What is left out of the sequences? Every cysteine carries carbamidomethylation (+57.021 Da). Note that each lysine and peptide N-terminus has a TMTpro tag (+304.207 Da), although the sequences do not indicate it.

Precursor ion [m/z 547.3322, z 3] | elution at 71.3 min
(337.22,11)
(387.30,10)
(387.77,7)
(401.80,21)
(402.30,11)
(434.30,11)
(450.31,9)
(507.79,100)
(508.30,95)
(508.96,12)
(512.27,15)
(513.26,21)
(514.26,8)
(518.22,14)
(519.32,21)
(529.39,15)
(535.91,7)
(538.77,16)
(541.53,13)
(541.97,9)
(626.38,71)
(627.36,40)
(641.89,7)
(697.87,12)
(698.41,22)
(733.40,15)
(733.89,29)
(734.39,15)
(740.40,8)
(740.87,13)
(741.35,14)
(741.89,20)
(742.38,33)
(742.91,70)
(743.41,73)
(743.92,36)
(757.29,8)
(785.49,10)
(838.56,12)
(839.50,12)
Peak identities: 513.26: y5, 626.38: y6 +L, 741.35: y7 +D, 838.56: y8 +P, 337.22: b3^2 +VLR, 401.80: b4^2 +E, 450.31: b5^2 +P, 507.79: b6^2 +D, 698.41: b10^2, 733.89: b11^2 +A, 785.49: b4-17, 541.53: prec-18^3, 514.26: y5 iso1
Putative peptide: VLREPDLPGLAR (near certain)
Modifications: only the fixed ones
Precursor error: +0.4 ppm
Share of listed intensity explained: 36%
Backbone bonds with an ion: 7 of 11
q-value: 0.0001
Measured neutral mass: 1638.975 Da

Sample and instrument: The biological source of the sample is Streptomyces formicae. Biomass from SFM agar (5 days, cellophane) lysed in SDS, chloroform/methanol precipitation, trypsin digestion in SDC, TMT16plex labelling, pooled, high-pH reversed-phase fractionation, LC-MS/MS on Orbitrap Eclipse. The protease used was trypsin. Fragment spectra were generated by CID and measured on Orbitrap Eclipse. Fragment masses are of low resolution, good to about 0.5 m/z.